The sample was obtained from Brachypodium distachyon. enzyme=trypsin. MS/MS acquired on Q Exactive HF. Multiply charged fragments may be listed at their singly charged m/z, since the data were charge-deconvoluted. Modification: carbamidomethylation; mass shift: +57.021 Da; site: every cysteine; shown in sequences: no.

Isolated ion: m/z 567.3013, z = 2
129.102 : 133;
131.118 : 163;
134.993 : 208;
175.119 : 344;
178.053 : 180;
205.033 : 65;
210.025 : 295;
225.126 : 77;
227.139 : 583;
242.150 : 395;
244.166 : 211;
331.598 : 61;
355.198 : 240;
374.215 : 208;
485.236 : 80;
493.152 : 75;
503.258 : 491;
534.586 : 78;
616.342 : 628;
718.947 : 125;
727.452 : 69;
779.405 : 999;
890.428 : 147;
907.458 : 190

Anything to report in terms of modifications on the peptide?
Yes. To be listed: acetylation on the N-terminus.

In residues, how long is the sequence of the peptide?
The peptide is 9 residues long.

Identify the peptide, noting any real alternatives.
[Acetyl]-ALQYIEAQR
Probability correct: 99%

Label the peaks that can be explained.
y1 at 175.119, y3 at 374.215, y4 at 503.258, y5 at 616.342, y6 at 779.405, y7 at 907.458, b2 at 227.139, b3 at 355.198, internal LQ at 242.150